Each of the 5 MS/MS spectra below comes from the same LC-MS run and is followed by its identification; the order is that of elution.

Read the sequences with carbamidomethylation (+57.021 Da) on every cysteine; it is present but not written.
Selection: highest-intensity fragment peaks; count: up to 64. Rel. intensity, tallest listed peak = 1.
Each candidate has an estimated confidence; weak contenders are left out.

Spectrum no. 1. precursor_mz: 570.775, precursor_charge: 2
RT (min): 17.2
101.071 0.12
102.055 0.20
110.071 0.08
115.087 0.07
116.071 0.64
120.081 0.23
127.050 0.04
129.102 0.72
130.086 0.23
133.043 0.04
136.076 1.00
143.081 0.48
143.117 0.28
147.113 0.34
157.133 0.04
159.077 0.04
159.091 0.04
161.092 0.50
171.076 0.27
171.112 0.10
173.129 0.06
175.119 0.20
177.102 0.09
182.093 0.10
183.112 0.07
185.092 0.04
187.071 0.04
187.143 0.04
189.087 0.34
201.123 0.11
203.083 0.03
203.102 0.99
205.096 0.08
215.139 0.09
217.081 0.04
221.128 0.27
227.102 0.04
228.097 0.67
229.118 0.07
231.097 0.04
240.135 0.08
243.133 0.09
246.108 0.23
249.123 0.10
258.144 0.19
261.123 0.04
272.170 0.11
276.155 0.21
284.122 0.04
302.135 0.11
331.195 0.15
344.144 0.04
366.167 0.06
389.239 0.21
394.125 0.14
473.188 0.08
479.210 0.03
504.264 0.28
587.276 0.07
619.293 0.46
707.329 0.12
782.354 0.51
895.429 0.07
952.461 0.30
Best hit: STGLYDN[Deamidated]LEK
How sure: 99%
What each peak is:
101.071 0.12 [unknown]
102.055 0.20 [immonium E]
110.071 0.08 [unknown]
115.087 0.07 [unknown]
116.071 0.64 [unknown]
120.081 0.23 [unknown]
127.050 0.04 [unknown]
129.102 0.72 [y1-H2O]
130.086 0.23 [y1-NH3]
133.043 0.04 [unknown]
136.076 1.00 [immonium Y]
143.081 0.48 [unknown]
143.117 0.28 [internal GL-CO]
147.113 0.34 [y1]
157.133 0.04 [unknown]
159.077 0.04 [internal TG]
159.091 0.04 [unknown]
161.092 0.50 [a2]
171.076 0.27 [b2-H2O]
171.112 0.10 [internal GL]
173.129 0.06 [unknown]
175.119 0.20 [unknown]
177.102 0.09 [unknown]
182.093 0.10 [unknown]
183.112 0.07 [unknown]
185.092 0.04 [unknown]
187.071 0.04 [unknown]
187.143 0.04 [unknown]
189.087 0.34 [b2]
201.123 0.11 [internal N[Deamidated]L-CO]
203.083 0.03 [unknown]
203.102 0.99 [unknown]
205.096 0.08 [unknown]
215.139 0.09 [internal LE-CO]
217.081 0.04 [unknown]
221.128 0.27 [unknown]
227.102 0.04 [unknown]
228.097 0.67 [b3-H2O]
229.118 0.07 [internal N[Deamidated]L]
231.097 0.04 [unknown]
240.135 0.08 [unknown]
243.133 0.09 [internal LE]
246.108 0.23 [b3]
249.123 0.10 [unknown]
258.144 0.19 [y2-H2O]
261.123 0.04 [unknown]
272.170 0.11 [unknown]
276.155 0.21 [y2]
284.122 0.04 [unknown]
302.135 0.11 [unknown]
331.195 0.15 [unknown]
344.144 0.04 [internal DN[Deamidated]L]
366.167 0.06 [unknown]
389.239 0.21 [y3]
394.125 0.14 [internal YDN[Deamidated]]
473.188 0.08 [internal DN[Deamidated]LE]
479.210 0.03 [unknown]
504.264 0.28 [y4]
587.276 0.07 [unknown]
619.293 0.46 [y5]
707.329 0.12 [unknown]
782.354 0.51 [y6]
895.429 0.07 [unknown]
952.461 0.30 [y8]

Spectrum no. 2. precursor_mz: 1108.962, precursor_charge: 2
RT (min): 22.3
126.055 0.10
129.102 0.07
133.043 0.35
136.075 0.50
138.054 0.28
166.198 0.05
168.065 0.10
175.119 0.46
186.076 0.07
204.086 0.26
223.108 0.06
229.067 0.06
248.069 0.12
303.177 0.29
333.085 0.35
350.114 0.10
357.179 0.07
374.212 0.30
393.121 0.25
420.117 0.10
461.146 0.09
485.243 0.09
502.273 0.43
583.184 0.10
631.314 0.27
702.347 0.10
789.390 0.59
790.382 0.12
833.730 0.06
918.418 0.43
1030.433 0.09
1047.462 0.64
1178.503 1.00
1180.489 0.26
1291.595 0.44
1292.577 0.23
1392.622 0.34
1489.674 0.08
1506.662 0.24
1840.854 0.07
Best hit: YSCGDQNTLMEESAEQAQR
How sure: 99%
What each peak is:
126.055 0.10 [unknown]
129.102 0.07 [unknown]
133.043 0.35 [immonium C(cam)]
136.075 0.50 [immonium Y]
138.054 0.28 [unknown]
166.198 0.05 [unknown]
168.065 0.10 [unknown]
175.119 0.46 [y1]
186.076 0.07 [unknown]
204.086 0.26 [unknown]
223.108 0.06 [a2]
229.067 0.06 [unknown]
248.069 0.12 [internal SC]
303.177 0.29 [y2]
333.085 0.35 [internal CGD]
350.114 0.10 [unknown]
357.179 0.07 [unknown]
374.212 0.30 [y3]
393.121 0.25 [b3-H2O]
420.117 0.10 [internal SCGD]
461.146 0.09 [internal CGDQ]
485.243 0.09 [y4-NH3]
502.273 0.43 [y4]
583.184 0.10 [b5]
631.314 0.27 [y5]
702.347 0.10 [y6]
789.390 0.59 [y7]
790.382 0.12 [unknown]
833.730 0.06 [unknown]
918.418 0.43 [y8]
1030.433 0.09 [y9-NH3]
1047.462 0.64 [y9]
1178.503 1.00 [y10]
1180.489 0.26 [unknown]
1291.595 0.44 [y11]
1292.577 0.23 [unknown]
1392.622 0.34 [y12]
1489.674 0.08 [y13-NH3]
1506.662 0.24 [y13]
1840.854 0.07 [unknown]

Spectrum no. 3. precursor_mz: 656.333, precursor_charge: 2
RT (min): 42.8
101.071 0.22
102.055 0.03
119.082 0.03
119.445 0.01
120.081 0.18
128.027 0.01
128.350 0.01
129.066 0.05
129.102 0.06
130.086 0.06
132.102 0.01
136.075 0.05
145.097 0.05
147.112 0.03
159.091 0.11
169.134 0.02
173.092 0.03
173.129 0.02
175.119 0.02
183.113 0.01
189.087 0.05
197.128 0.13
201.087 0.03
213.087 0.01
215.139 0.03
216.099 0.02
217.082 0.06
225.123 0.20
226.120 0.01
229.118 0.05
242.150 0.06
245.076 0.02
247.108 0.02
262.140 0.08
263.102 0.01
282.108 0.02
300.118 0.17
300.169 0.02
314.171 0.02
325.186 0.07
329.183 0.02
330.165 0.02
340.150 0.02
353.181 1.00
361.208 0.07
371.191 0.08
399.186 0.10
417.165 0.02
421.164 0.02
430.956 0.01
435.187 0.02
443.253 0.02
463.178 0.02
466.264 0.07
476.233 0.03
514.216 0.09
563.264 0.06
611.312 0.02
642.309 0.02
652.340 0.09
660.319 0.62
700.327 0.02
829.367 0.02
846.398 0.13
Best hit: [Gln->pyro-Glu]-QLQLWPSDVDK
How sure: 99%
What each peak is:
101.071 0.22 [immonium Q]
102.055 0.03 [unknown]
119.082 0.03 [unknown]
119.445 0.01 [unknown]
120.081 0.18 [unknown]
128.027 0.01 [unknown]
128.350 0.01 [unknown]
129.066 0.05 [unknown]
129.102 0.06 [y1-H2O]
130.086 0.06 [y1-NH3]
132.102 0.01 [unknown]
136.075 0.05 [unknown]
145.097 0.05 [unknown]
147.112 0.03 [y1]
159.091 0.11 [immonium W]
169.134 0.02 [unknown]
173.092 0.03 [unknown]
173.129 0.02 [unknown]
175.119 0.02 [unknown]
183.113 0.01 [unknown]
189.087 0.05 [unknown]
197.128 0.13 [a2]
201.087 0.03 [unknown]
213.087 0.01 [unknown]
215.139 0.03 [unknown]
216.099 0.02 [unknown]
217.082 0.06 [unknown]
225.123 0.20 [b2]
226.120 0.01 [unknown]
229.118 0.05 [unknown]
242.150 0.06 [internal LQ]
245.076 0.02 [unknown]
247.108 0.02 [unknown]
262.140 0.08 [y2]
263.102 0.01 [unknown]
282.108 0.02 [internal PSD-H2O]
300.118 0.17 [internal PSD]
300.169 0.02 [internal LW]
314.171 0.02 [unknown]
325.186 0.07 [a3]
329.183 0.02 [unknown]
330.165 0.02 [unknown]
340.150 0.02 [unknown]
353.181 1.00 [b3]
361.208 0.07 [y3]
371.191 0.08 [unknown]
399.186 0.10 [internal PSDV]
417.165 0.02 [unknown]
421.164 0.02 [unknown]
430.956 0.01 [unknown]
435.187 0.02 [unknown]
443.253 0.02 [unknown]
463.178 0.02 [unknown]
466.264 0.07 [b4]
476.233 0.03 [y4]
514.216 0.09 [internal PSDVD]
563.264 0.06 [y5]
611.312 0.02 [unknown]
642.309 0.02 [y6-H2O]
652.340 0.09 [b5]
660.319 0.62 [y6]
700.327 0.02 [unknown]
829.367 0.02 [y7-NH3]
846.398 0.13 [y7]

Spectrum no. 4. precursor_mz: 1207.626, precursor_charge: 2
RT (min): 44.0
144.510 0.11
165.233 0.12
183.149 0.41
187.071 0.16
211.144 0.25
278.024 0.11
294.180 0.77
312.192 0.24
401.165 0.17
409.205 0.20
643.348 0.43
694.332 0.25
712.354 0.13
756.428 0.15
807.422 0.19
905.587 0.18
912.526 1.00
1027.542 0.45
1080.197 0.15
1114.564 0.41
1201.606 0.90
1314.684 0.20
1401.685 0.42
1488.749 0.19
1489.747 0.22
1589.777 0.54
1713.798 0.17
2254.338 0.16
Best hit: ADVDPLTITSSLSSDGVLTVNGPR
How sure: 90%
What each peak is:
144.510 0.11 [unknown]
165.233 0.12 [unknown]
183.149 0.41 [unknown]
187.071 0.16 [b2]
211.144 0.25 [unknown]
278.024 0.11 [unknown]
294.180 0.77 [unknown]
312.192 0.24 [unknown]
401.165 0.17 [b4]
409.205 0.20 [unknown]
643.348 0.43 [y6]
694.332 0.25 [b7-H2O]
712.354 0.13 [b7]
756.428 0.15 [y7]
807.422 0.19 [b8-H2O]
905.587 0.18 [unknown]
912.526 1.00 [y9]
1027.542 0.45 [y10]
1080.197 0.15 [unknown]
1114.564 0.41 [y11]
1201.606 0.90 [y12]
1314.684 0.20 [y13]
1401.685 0.42 [unknown]
1488.749 0.19 [y15]
1489.747 0.22 [y15 isotope]
1589.777 0.54 [y16]
1713.798 0.17 [unknown]
2254.338 0.16 [unknown]

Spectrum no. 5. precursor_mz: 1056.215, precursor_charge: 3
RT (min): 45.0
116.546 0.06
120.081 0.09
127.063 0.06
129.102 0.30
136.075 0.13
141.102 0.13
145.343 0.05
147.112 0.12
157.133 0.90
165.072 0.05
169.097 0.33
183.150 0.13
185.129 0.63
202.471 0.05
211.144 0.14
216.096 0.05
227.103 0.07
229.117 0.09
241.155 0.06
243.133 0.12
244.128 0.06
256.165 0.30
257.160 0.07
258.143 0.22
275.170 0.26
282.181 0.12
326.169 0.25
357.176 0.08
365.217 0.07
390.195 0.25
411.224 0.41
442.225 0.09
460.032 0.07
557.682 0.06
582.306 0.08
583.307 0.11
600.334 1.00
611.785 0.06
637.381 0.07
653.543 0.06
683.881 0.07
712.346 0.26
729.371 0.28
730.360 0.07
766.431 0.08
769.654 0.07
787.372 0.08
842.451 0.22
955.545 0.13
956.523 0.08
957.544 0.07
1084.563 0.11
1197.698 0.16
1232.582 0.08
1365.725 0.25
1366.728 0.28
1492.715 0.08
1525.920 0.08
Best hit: AIASTTVETTDPEKEVEPALELLEPIDQK
How sure: 90%
What each peak is:
116.546 0.06 [unknown]
120.081 0.09 [unknown]
127.063 0.06 [unknown]
129.102 0.30 [y1-H2O]
136.075 0.13 [unknown]
141.102 0.13 [internal PA-CO]
145.343 0.05 [unknown]
147.112 0.12 [y1]
157.133 0.90 [a2]
165.072 0.05 [unknown]
169.097 0.33 [internal PA]
183.150 0.13 [internal PI-CO]
185.129 0.63 [b2]
202.471 0.05 [unknown]
211.144 0.14 [internal PI]
216.096 0.05 [unknown]
227.103 0.07 [internal PE]
229.117 0.09 [internal VE]
241.155 0.06 [unknown]
243.133 0.12 [internal LE]
244.128 0.06 [unknown]
256.165 0.30 [b3]
257.160 0.07 [y2-H2O]
258.143 0.22 [y2-NH3]
275.170 0.26 [y2]
282.181 0.12 [internal PAL]
326.169 0.25 [internal VEP]
357.176 0.08 [internal IDQ]
365.217 0.07 [unknown]
390.195 0.25 [y3]
411.224 0.41 [internal EPAL]
442.225 0.09 [unknown]
460.032 0.07 [unknown]
557.682 0.06 [unknown]
582.306 0.08 [unknown]
583.307 0.11 [y5-NH3]
600.334 1.00 [y5]
611.785 0.06 [unknown]
637.381 0.07 [unknown]
653.543 0.06 [unknown]
683.881 0.07 [unknown]
712.346 0.26 [y6-NH3]
729.371 0.28 [y6]
730.360 0.07 [unknown]
766.431 0.08 [unknown]
769.654 0.07 [unknown]
787.372 0.08 [b15++]
842.451 0.22 [y7]
955.545 0.13 [y8]
956.523 0.08 [unknown]
957.544 0.07 [unknown]
1084.563 0.11 [unknown]
1197.698 0.16 [unknown]
1232.582 0.08 [unknown]
1365.725 0.25 [unknown]
1366.728 0.28 [unknown]
1492.715 0.08 [unknown]
1525.920 0.08 [unknown]

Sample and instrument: Derived from Homo sapiens. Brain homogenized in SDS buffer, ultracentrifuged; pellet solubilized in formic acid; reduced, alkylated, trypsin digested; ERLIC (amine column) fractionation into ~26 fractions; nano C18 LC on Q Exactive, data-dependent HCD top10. Conditions of this sample: run type: fraction series; material: post-mortem brain tissue; clinical group: dementia; fraction: ERLIC fraction 13. Fragmentation type: HCD.